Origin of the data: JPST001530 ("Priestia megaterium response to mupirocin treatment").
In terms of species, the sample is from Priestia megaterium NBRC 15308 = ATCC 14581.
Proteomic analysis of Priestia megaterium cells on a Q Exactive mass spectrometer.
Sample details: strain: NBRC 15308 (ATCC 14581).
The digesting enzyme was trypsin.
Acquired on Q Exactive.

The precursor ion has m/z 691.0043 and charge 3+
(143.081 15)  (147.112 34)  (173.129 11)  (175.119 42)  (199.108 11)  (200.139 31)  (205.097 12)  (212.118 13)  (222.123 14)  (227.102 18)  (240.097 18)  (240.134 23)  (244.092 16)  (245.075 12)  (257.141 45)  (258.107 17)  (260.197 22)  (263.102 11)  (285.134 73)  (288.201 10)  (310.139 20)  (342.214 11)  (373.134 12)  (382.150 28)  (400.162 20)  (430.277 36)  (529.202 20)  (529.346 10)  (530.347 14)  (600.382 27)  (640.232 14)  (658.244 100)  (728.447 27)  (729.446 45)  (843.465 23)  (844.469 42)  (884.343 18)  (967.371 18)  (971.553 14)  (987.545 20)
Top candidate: HFDEEPETVDQEKQVLK (prob. 99%)
PTMs: none
Molecular formula: C90H139N23O33
Precursor mass error: +0.2 ppm
Explained intensity: 55%
Cleavages seen: 8 of 16
From protein: Insulinase family protein (BG04_1043, A0A0B6AUB6)
Taxon: Priestia megaterium
Residues whose order the peaks leave open: H1-F2, P6-E7, T8-V9, D10-V15
Labelled peaks:
147.112 → y1
199.108 → internal EP-CO
227.102 → internal EP
240.097 → internal QE-H2O
244.092 → internal DQ
245.075 → internal DE
257.141 → a2
258.107 → internal QE
260.197 → y2
263.102 → internal FD
285.134 → b2
373.134 → internal DQE
382.150 → b3-H2O
400.162 → b3
529.202 → b4
640.232 → b5-H2O
658.244 → b5
884.343 → b7
967.371 → b8-H2O
987.545 → y8
Probably mixed in: AAAKQEIEQQKDQAVAALR, charge 3, m/z 690.04; its peaks: b2 143.081, y1 175.119, y2 288.201, b4 342.214, y4 430.277, y5 529.346, y6 600.382, y8 843.465